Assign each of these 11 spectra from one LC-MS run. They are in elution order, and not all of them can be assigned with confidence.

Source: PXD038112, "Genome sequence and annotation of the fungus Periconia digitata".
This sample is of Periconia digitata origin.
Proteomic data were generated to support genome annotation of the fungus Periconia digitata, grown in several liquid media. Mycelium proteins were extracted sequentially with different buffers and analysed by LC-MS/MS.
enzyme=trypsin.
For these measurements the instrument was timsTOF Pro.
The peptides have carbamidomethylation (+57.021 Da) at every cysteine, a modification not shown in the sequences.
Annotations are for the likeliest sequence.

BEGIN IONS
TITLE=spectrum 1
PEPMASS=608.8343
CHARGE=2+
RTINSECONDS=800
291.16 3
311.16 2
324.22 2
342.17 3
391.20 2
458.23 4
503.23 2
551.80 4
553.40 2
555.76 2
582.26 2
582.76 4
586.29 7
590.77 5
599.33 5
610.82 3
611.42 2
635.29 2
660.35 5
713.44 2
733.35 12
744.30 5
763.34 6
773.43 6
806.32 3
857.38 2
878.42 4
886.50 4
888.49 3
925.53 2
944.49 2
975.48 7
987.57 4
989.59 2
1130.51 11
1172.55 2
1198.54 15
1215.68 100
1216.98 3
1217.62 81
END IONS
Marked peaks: b3-NH3+ = 324.22, b5+ = 553.40, y8+ = 763.34, y10+ = 975.48
Candidate: KLVIVGDGACGK (confidence 0.50); else anything else (confidence 0.50)
Neutral mass: 1215.654 Da

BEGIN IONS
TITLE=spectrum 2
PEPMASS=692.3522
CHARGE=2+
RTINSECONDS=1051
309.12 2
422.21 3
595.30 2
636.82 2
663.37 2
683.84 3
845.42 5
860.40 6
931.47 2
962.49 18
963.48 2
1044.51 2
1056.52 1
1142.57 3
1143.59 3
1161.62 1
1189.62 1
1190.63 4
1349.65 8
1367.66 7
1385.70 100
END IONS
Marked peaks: b4+ = 422.21, precursor-NH3++ = 683.84, y9+ = 962.49, y11+ = 1189.62
Candidate: GHNIPCTSLLSGK (confidence 0.60); else anything else (confidence 0.40)
Neutral mass: 1382.690 Da

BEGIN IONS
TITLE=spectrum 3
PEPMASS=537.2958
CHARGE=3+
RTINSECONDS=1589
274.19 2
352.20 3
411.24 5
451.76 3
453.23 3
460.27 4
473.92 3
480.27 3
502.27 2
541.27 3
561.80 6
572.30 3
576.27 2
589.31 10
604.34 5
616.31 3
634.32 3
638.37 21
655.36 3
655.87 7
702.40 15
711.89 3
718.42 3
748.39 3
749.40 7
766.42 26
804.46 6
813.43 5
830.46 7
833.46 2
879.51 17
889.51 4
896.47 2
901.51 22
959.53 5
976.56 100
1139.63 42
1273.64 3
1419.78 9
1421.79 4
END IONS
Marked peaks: y2+ = 274.19, y3+ = 411.24, b5-H2O+ = 453.23, y8-NH3++ = 480.27, y9-NH3++ = 561.80, b6-H2O+ = 616.31, b6+ = 634.32, y5+ = 638.37, y11++ = 655.36, y6-NH3+ = 749.40, y6+ = 766.42, y7+ = 879.51, y8-NH3+ = 959.53, y8+ = 976.56, y9+ = 1139.63
Candidate: ATQGIYPLQNIHVR (confidence 0.99)
Backbone bonds with an ion: 8 of 13
Source protein: Small ribosomal subunit protein eS1 (RPS1, A0A9W4UCS7)
Taxon: Periconia digitata
Neutral mass: 1608.866 Da
Stretches of unproven order: A1-Q3, G4-I5, N10-I11, V13-R14

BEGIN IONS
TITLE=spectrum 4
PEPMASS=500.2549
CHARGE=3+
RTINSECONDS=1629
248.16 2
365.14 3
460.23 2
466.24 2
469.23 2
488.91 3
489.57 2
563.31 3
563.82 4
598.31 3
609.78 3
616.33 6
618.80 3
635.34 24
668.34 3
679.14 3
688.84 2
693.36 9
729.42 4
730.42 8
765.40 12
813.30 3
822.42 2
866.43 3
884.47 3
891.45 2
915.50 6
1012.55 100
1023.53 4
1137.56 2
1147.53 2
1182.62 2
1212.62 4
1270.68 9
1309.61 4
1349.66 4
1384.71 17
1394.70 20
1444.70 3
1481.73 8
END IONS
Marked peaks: y2+ = 248.16, y9++ = 563.31, y10-NH3++ = 598.31, y5+ = 616.33, y11++ = 635.34, y6+ = 729.42, int. PWLRPD = 765.40, y7+ = 915.50, y8+ = 1012.55, y12+ = 1384.71
Candidate: NDGSLPWLRPDTK (confidence 0.99)
Backbone bonds with an ion: 8 of 12
Source protein: S-adenosylmethionine synthase (PDIGIT_LOCUS8269, A0A9W4UFV8)
Taxon: Periconia digitata
Neutral mass: 1497.743 Da
Stretches of unproven order: G3-S4, R9-D11, T12-K13

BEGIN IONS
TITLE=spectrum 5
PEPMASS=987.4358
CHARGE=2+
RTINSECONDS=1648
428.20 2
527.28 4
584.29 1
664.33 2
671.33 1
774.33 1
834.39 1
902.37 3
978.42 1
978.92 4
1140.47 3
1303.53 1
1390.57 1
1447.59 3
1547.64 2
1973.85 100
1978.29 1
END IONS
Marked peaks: b5+ = 428.20, b6+ = 527.28, b7+ = 584.29, y5+ = 664.33, b8+ = 671.33, b9+ = 834.39, y16++ = 902.37, precursor-H2O++ = 978.42, precursor-NH3++ = 978.92, y9+ = 1140.47, y10+ = 1303.53, y11+ = 1390.57, y12+ = 1447.59, precursor+ = 1973.85
Candidate: AVGAEVGSYDSCNFDINR (confidence 0.90)
Backbone bonds with an ion: 7 of 17
Source protein: Carboxypeptidase (PDIGIT_LOCUS9668, A0A9W4UIF6)
Taxon: Periconia digitata
Neutral mass: 1972.857 Da
Stretches of unproven order: A1-V2, G3-E5, D10-N13, F14-R18

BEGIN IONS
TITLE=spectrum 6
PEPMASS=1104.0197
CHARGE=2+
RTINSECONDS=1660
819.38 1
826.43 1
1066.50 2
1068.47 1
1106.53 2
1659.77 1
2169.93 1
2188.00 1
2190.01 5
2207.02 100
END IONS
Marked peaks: y10+ = 1066.50
Candidate: EEALAAGAEDAIPANHWAEGGK (confidence 0.60); else anything else (confidence 0.40)
Neutral mass: 2206.025 Da

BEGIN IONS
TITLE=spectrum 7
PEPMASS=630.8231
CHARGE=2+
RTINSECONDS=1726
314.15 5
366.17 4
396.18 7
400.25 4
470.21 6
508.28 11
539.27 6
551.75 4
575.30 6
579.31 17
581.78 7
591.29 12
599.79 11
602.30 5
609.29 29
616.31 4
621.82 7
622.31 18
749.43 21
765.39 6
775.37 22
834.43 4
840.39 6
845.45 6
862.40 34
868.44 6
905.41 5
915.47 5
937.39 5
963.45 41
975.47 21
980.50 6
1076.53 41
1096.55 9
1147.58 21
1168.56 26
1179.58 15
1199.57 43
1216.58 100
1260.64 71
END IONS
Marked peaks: precursor-H2O++ = 621.82, precursor-NH3++ = 622.31, y6+ = 775.37, y7+ = 862.40, y8+ = 963.45, y9+ = 1076.53, y10+ = 1147.58
Candidate: IALTSGEWEVR (confidence 0.90)
Backbone bonds with an ion: 5 of 10
Source protein: dipeptidyl-peptidase IV (PDIGIT_LOCUS1845, A0A9W4XQD6)
Taxon: Periconia digitata
Neutral mass: 1259.632 Da
Stretches of unproven order: G6-R11

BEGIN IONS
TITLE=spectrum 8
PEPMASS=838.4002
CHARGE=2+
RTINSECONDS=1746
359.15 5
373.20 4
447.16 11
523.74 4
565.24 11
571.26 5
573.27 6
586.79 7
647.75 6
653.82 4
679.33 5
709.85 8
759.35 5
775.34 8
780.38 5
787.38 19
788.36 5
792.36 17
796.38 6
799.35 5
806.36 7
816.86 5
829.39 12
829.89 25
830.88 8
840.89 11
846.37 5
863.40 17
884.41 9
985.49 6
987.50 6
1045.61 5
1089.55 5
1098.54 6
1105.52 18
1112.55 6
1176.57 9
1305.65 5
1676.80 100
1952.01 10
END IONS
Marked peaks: y3-H2O+ = 359.15, y5+ = 565.24, b5+ = 571.26, y13++ = 709.85, y7-NH3+ = 775.34, y7+ = 792.36, b7-NH3+ = 796.38, precursor-H2O++ = 829.39, precursor-NH3++ = 829.89, y8-NH3+ = 846.37, y8+ = 863.40, b8+ = 884.41, y10+ = 1105.52, y11+ = 1176.57
Candidate: QEIEAELANISTDDK (confidence 0.90)
Backbone bonds with an ion: 6 of 14
Source protein: DUF155 domain-containing protein (PDIGIT_LOCUS12162, A0A9W4ULT7)
Taxon: Periconia digitata
Neutral mass: 1674.786 Da
Stretches of unproven order: Q1-E2, I3-E4, E6-L7, N9-I10, S11-K15

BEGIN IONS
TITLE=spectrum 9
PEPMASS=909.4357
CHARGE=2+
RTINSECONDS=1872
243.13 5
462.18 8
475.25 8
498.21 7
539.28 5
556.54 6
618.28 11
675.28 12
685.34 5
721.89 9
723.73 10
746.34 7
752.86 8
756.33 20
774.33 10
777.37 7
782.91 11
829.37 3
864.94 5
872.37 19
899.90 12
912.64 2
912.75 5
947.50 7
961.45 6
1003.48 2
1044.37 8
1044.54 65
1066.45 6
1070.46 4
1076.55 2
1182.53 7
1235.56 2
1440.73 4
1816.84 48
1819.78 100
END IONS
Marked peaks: b7+ = 675.28, a8+ = 746.34, y14++ = 752.86, b8-H2O+ = 756.33, b8+ = 774.33, y6+ = 777.37, y16-H2O++ = 864.94, y8+ = 947.50, y9+ = 1044.54
Candidate: ALEGGCSVPIGVETSWR (confidence 0.75); else anything else (confidence 0.25)
Neutral mass: 1816.857 Da

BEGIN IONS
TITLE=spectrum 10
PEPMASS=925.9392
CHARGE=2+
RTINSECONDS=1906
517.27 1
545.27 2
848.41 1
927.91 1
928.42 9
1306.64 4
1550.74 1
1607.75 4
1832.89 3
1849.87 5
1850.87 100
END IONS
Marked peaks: b6+ = 545.27, y11+ = 1306.64, y13+ = 1550.74, y14+ = 1607.75, precursor+ = 1850.87
Candidate: VGSGPFPTEQFEEIGEK (confidence 0.60); else anything else (confidence 0.40)
Neutral mass: 1849.864 Da

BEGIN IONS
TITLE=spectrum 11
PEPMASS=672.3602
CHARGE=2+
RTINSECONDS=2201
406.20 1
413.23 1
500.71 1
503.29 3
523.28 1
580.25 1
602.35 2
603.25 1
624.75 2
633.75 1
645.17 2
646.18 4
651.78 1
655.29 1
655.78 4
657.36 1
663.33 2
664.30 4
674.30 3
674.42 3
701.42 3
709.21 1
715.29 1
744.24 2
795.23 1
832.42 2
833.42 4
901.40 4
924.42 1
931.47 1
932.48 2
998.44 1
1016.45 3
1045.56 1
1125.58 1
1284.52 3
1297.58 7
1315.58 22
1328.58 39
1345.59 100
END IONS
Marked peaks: b4+ = 413.23, y8+ = 832.42, y9+ = 931.47
Candidate: AIDLVDEAASALR (confidence 0.40); else anything else (confidence 0.60)
Neutral mass: 1342.706 Da